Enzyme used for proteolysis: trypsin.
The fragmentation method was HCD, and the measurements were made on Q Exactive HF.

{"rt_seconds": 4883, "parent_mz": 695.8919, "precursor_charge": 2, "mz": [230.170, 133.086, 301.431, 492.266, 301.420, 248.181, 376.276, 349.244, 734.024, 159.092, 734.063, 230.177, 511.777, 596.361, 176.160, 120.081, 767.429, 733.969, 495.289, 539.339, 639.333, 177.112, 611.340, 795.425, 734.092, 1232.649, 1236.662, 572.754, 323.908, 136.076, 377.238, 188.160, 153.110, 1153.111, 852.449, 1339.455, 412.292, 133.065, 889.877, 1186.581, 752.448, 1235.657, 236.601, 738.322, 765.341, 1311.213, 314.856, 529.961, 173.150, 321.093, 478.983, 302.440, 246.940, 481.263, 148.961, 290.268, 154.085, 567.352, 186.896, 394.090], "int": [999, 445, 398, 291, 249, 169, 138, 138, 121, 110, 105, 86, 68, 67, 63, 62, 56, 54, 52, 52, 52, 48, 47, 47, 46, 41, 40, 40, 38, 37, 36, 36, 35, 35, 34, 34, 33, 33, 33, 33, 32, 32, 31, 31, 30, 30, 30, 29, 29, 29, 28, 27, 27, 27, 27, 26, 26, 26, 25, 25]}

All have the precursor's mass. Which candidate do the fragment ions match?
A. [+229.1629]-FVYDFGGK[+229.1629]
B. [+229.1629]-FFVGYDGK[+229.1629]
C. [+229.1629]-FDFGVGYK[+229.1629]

[+229.1629]-FDFGVGYK[+229.1629] (C).

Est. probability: 0.99
Peak assignments: 230.170 -> whole tag, 492.266 -> b2, 376.276 -> y1, 349.244 -> a1, 596.361 -> y3, 120.081 -> imm. F, 767.429 -> a5, 539.339 -> y2, 639.333 -> b3, 611.340 -> a3, 795.425 -> b5, 136.076 -> imm. Y, 377.238 -> b1, 852.449 -> b6, 752.448 -> y5